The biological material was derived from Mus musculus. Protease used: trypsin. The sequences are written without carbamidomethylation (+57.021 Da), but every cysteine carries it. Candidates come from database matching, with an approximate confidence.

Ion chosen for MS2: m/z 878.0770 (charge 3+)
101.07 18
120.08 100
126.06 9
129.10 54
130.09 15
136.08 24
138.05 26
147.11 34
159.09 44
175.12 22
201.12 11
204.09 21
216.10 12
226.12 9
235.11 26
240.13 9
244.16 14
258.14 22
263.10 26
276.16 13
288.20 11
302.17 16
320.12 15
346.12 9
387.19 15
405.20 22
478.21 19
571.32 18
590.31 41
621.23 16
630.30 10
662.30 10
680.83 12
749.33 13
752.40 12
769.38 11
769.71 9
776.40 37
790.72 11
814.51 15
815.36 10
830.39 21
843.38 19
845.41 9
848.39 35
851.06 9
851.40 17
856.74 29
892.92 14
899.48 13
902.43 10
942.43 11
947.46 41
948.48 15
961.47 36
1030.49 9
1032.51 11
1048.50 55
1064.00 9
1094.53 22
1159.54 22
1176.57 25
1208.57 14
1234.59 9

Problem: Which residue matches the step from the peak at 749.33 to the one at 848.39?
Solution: Taking the difference yields 99.06, in agreement with valine (V), residue mass 99.07.

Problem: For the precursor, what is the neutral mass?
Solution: It comes to 2631.209 Da, via (m/z − 1.00728) × 3.

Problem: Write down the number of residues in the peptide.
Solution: The peptide has 22 residues.

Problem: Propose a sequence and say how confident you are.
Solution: FDGWDKVVFNTM[+15.9949]QSGQWGKEEK 0.99

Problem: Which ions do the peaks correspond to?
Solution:
ion	m/z
y1	147.11
y2	276.16
y3	405.20
y5	590.31
y6	776.40
y8	961.47
y9	1048.50
y10	1176.57
y11 2+	662.30
y14 2+	843.38
y15 2+	892.92
y18 2+	1064.00
b2	263.10
b3	320.12
b5	621.23
b6	749.33
b7	848.39
b8	947.46
b9	1094.53
b10	1208.57
y1-H2O	129.10
y1-NH3	130.09
y2-H2O	258.14
y3-H2O	387.19
y9-H2O	1030.49
y10-NH3	1159.54
b7-H2O	830.39
a2	235.11
precursor-CH4SO 3+	856.74
int NT	216.10
imm(Q)	101.07
imm(F)	120.08
imm(W)	159.09